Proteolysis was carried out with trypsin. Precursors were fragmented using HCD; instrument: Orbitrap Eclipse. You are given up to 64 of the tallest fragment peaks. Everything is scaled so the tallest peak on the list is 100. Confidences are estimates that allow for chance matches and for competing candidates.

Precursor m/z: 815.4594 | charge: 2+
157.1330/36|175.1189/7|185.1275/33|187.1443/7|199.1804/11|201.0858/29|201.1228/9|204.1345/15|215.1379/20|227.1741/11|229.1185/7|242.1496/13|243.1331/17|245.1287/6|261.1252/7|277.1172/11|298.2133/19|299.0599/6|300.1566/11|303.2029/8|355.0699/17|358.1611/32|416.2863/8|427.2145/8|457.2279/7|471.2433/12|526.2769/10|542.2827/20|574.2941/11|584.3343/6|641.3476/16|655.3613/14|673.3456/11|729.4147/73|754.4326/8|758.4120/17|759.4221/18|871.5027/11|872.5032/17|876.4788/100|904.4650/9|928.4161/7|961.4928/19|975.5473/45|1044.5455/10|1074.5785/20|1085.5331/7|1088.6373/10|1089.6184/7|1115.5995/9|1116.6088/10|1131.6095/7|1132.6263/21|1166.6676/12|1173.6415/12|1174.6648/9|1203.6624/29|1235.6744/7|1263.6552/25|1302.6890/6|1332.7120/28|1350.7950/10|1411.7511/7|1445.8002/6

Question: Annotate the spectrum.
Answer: 204.1345 (y2+ +GK), 303.2029 (y3+ +V), 416.2863 (y4+ +I), 729.4147 (y7+ +PSE), 876.4788 (y8+ +F), 975.5473 (y9+ +V), 1088.6373 (y10+ +L), 1203.6624 (y11+ +D), 1332.7120 (y12+ +E), 1445.8002 (y13+ +L), 185.1275 (b2+ +AI), 298.2133 (b3+ +L), 542.2827 (b5+ +ED), 655.3613 (b6+ +L), 754.4326 (b7+ +V), 157.1330 (a2+), 199.1804 (internal-IL-CO), 201.1228 (internal-DL-CO), 215.1379 (internal-LE-CO), 227.1741 (internal-IL), 229.1185 (internal-DL), 243.1331 (internal-LE), 245.1287 (internal-FP), 358.1611 (internal-LED), 457.2279 (internal-EDLV), 471.2433 (internal-ILED)

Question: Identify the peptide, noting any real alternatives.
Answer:
- AILEDLVFPSEIVGK (near certain)

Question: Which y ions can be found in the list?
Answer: y2, y3, y4, y7, y8, y9, y10, y11, y12 and y13.

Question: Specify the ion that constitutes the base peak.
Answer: The signal at m/z 876.4788 is annotated y8+: the last 8 residues (FPSEIVGK), charge 1+.

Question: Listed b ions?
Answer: b2, b3, b5, b6 and b7.

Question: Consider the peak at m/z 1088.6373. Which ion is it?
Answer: m/z 1088.6373: y10+, the last 10 residues (LVFPSEIVGK), charge 1+.